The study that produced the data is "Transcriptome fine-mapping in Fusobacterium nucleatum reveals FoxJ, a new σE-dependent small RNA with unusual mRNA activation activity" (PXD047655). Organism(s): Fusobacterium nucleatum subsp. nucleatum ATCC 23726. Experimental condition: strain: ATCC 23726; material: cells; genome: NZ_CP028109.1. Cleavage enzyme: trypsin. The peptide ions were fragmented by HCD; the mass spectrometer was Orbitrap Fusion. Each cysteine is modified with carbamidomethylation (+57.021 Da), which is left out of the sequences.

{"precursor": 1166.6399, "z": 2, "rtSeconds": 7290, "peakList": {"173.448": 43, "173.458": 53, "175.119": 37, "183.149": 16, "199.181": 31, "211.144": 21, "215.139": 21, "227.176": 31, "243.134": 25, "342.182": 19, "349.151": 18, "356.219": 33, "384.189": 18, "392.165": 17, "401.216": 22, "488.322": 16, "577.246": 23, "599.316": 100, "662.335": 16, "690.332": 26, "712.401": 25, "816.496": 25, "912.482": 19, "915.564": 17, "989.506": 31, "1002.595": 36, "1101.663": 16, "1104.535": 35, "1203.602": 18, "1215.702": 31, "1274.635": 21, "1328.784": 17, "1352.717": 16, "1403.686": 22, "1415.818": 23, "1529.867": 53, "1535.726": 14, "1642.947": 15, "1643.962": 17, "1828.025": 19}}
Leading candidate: IPMYGQINSLNVSVASGILLSR
Estimated confidence: high, 99%
Modified residues: none | Molecular formula: C103H174N28O31S | Monoisotopic mass: 2331.2621 Da | Matched intensity: 45% | Backbone bonds with an ion: 14 of 21 | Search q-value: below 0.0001 | Measured neutral mass: 2331.265 Da | Order not fixed by the main ion series: I1-P2, G5-Q6, A15-I18, L19-S21
Fragment matches: {"1529.867": "y15", "175.119": "y1", "1002.595": "y10", "1215.702": "y12", "690.332": "b6", "816.496": "y8", "577.246": "PMYGQ internal", "1415.818": "y14", "211.144": "b2", "1828.025": "y18", "342.182": "b3", "349.151": "YGQ internal", "1643.962": "y16+i", "915.564": "y9", "1328.784": "y13", "392.165": "PMY internal", "183.149": "a2", "488.322": "y4", "662.335": "a6", "1101.663": "y11", "1642.947": "y16"}